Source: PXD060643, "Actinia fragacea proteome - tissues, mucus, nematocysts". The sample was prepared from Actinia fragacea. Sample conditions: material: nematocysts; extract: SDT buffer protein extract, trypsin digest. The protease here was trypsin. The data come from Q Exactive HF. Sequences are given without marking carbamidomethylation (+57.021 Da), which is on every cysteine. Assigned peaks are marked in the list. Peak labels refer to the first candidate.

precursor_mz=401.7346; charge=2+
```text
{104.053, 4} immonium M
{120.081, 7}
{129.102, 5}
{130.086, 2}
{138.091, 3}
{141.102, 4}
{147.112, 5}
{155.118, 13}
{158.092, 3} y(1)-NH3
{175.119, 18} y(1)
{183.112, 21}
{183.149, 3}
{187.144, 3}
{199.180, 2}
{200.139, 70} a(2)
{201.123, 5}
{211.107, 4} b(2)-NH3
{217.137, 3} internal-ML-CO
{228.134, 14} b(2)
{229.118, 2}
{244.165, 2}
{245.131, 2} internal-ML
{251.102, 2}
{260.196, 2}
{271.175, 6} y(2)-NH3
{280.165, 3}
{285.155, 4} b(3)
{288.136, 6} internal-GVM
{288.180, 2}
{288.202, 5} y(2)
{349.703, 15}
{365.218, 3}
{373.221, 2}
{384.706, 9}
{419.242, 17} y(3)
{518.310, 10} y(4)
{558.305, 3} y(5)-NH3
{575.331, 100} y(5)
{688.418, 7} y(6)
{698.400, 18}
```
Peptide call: NLGVMLR - 99%
Mods: none | Calculated mass: 801.4531 Da | Precursor error: +1.9 ppm | Bonds covered: 6 of 6 | Protein match: 60S ribosomal protein L4-like (LOC116300912, A0A6P8IGA8)